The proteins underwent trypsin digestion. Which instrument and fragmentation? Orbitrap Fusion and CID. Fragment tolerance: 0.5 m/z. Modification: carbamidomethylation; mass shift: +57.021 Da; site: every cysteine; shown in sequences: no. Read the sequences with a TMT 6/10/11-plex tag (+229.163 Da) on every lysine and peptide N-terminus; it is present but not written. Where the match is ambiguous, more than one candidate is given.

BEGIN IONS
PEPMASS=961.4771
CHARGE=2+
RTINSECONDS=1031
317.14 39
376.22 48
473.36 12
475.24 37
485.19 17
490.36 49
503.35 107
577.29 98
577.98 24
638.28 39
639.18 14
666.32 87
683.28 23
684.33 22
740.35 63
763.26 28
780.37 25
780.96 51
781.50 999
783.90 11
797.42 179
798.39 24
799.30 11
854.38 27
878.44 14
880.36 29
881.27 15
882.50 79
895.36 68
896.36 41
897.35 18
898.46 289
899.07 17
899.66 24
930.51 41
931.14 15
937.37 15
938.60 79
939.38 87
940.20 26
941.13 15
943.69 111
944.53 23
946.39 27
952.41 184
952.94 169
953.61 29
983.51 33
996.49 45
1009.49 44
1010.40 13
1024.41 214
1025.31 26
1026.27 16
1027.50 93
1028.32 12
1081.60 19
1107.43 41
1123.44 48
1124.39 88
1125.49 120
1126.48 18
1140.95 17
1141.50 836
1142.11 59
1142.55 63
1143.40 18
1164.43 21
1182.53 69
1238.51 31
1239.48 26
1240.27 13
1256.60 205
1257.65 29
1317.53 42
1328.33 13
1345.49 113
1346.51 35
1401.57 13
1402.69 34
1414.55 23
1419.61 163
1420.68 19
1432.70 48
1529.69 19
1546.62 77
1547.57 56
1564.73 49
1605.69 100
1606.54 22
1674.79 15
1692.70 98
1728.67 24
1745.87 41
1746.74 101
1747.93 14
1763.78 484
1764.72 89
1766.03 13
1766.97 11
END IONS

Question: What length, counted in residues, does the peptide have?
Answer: 12 amino acid residues.

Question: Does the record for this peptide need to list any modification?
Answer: No modification to report.

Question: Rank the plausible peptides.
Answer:
1. SWYDNETGYSNK, probability 99%

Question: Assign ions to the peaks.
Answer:
b1 317.14
y1 376.22
a2 475.24
y2 490.36
b2 503.35
y3 577.29
a3 638.28
b3 666.32
y4 740.35
b4-H2O 763.26
y5-NH3 780.37
b4 781.50
y5 797.42
y5+i 798.39
y6-H2O 880.36
y6-H2O+i 881.27
b5 895.36
b5+i 896.36
y6 898.46
prec-H2O^2 952.41
a6 996.49
y7-H2O 1009.49
b6 1024.41
b6+i 1025.31
y7 1027.50
y7+i 1028.32
b7-H2O 1107.43
y8-H2O 1123.44
b7 1125.49
b7+i 1126.48
y8 1141.50
b8-H2O 1164.43
b8 1182.53
y9-H2O 1238.51
y9 1256.60
y9+i 1257.65
a9 1317.53
b9 1345.49
b9+i 1346.51
y10-NH3 1402.69
b10-H2O 1414.55
y10 1419.61
y10+i 1420.68
b10 1432.70
b11 1546.62
b11+i 1547.57
y11 1605.69
y11+i 1606.54

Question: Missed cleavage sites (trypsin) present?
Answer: Count: 0.

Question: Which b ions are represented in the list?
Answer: b1, b2, b3, b4, b5, b6, b7, b8, b9, b10 and b11.